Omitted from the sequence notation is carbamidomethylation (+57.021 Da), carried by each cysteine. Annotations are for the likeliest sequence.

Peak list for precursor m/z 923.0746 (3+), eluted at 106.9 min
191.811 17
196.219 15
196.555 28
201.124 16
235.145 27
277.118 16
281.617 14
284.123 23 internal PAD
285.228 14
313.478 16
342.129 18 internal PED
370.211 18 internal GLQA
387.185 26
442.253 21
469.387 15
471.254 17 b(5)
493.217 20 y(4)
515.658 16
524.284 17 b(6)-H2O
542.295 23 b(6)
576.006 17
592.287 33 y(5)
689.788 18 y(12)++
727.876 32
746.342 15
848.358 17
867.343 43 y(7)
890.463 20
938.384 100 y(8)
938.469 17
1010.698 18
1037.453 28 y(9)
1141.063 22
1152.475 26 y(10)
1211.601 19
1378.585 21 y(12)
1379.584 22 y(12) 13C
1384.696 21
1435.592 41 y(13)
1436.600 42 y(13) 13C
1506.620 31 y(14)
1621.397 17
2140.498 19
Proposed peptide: TGLQAAPADLCYAGPEDVACDVCTGR
Assignment confidence: fairly high, 90%
Modified residues: only the fixed ones; Chemical formula: C113H179N33O42S3; Calculated monoisotopic mass: 2766.2048 Da; Precursor error: -1.0 ppm; Bonds covered: 11 of 25; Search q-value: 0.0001

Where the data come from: Organism of origin: Sparus aurata. Sample conditions: material: liver; trial: net handling; time: 45 days. Proteins were proteolysed with trypsin. The spectra were recorded on Q Exactive.